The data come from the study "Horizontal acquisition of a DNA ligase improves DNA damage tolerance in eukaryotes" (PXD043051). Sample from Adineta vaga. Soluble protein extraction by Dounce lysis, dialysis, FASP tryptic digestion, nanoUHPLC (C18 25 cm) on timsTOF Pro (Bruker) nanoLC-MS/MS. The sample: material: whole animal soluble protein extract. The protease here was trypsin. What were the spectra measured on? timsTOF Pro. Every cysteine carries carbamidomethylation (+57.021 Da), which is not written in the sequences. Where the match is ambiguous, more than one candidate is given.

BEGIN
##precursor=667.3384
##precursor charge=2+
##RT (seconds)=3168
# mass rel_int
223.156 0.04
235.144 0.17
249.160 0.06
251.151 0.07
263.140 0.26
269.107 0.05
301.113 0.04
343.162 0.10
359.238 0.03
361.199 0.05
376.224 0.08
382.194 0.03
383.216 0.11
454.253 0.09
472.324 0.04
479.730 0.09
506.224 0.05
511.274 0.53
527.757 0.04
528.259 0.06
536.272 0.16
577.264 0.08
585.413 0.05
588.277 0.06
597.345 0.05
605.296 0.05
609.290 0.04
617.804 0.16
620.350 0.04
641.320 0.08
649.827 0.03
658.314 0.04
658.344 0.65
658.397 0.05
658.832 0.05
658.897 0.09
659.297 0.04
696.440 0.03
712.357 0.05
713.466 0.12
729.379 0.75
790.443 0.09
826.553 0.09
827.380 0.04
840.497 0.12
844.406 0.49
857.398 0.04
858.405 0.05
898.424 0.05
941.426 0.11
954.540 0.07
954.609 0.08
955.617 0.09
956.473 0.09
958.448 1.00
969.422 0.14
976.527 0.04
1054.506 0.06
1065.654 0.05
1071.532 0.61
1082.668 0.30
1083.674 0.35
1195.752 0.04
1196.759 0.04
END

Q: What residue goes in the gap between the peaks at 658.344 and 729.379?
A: The gap amounts to 71.035; the matching residue is alanine (A) at residue mass 71.037.

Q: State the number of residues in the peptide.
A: It has 12 residues.

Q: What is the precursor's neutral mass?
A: The m/z less the proton mass (1.00728), all multiplied by 2, is 1332.662 Da.

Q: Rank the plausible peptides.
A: VYINDAFGAAHR
Match confidence: 0.99

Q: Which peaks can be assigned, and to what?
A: y9 at 958.448; y7 at 729.379; y6 at 658.344; y10 at 1071.532; y5 at 511.274; y8 at 844.406; b2 at 263.140; a2 at 235.144; y10++ at 536.272; y11++ at 617.804; y9-NH3 at 941.426; y3 at 383.216; int. IND at 343.162; y9++ at 479.730; y4 at 454.253; b3 at 376.224; y6-NH3 at 641.320; y10-NH3 at 1054.506; y10-NH3++ iso1 at 528.259; y7-NH3 at 712.357; b5 at 605.296; int. YIND at 506.224; y10-NH3++ at 527.757; int. NDA at 301.113; y8-NH3 at 827.380; y11-NH3++ at 609.290

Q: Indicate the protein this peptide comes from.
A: Phosphoglycerate kinase (EDS130_LOCUS19870, A0A814P124, Adineta ricciae), residues 168 to 179; it is shared, with other genes numbering 5.

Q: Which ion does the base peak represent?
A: The ion at m/z 958.448 is y9, corresponding to the last 9 residues (NDAFGAAHR), charge 1+.

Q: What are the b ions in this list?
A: b2, b3 and b5.

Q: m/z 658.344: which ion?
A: The peak at m/z 658.344 is assigned to y6, which represents the last 6 residues (FGAAHR), charge 1+.